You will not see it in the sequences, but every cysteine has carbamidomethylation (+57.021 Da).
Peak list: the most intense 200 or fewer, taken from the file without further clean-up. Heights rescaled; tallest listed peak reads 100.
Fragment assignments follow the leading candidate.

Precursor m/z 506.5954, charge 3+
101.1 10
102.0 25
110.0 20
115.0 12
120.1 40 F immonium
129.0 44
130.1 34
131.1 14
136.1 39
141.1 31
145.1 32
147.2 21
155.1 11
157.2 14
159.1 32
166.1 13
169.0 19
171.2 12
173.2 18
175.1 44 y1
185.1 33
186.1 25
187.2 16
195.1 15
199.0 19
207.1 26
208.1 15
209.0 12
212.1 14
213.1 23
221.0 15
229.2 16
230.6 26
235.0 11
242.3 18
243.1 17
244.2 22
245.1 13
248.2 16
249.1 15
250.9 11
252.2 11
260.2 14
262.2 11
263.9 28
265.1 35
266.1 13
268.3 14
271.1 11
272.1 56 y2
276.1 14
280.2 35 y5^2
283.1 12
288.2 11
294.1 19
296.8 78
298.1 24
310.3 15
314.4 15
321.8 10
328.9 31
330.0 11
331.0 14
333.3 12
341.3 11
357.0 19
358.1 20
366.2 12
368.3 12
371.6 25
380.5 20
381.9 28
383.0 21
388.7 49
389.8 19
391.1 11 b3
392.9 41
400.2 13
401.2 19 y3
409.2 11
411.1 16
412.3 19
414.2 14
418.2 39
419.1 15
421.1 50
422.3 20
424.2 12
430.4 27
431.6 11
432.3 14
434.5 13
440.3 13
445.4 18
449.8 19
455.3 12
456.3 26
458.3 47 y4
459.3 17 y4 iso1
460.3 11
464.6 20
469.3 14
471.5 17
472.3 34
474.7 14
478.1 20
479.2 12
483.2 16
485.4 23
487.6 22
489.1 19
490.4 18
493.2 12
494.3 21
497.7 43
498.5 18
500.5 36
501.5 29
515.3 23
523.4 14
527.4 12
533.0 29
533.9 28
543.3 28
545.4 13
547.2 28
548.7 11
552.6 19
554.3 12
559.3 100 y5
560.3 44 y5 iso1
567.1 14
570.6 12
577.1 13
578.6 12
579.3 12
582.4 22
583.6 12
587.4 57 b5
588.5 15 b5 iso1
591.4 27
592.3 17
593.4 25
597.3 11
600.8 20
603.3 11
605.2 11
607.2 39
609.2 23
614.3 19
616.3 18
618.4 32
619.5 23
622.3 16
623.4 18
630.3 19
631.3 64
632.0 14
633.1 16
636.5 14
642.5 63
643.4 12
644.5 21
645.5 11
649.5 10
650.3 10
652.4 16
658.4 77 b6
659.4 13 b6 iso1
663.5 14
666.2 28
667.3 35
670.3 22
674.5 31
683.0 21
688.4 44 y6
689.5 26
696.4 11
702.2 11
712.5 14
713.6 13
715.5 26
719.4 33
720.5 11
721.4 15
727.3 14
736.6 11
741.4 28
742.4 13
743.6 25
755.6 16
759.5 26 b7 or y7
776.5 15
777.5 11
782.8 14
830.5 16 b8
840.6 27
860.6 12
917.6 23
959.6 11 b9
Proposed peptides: {"FRSPVATAETGEPR": 0.99}
Modifications: none
Elemental formula: C65H104N20O22
Intensity explained: 16%
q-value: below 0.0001
Species: Toxoplasma gondii
Order taken from the database: F1-S3, P4-V5, T7-A8

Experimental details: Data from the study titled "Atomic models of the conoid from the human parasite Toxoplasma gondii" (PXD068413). organism=Toxoplasma gondii. Digestion enzyme: trypsin. Spectrometer: Orbitrap Eclipse. Fragment m/z values are accurate only to about 0.5.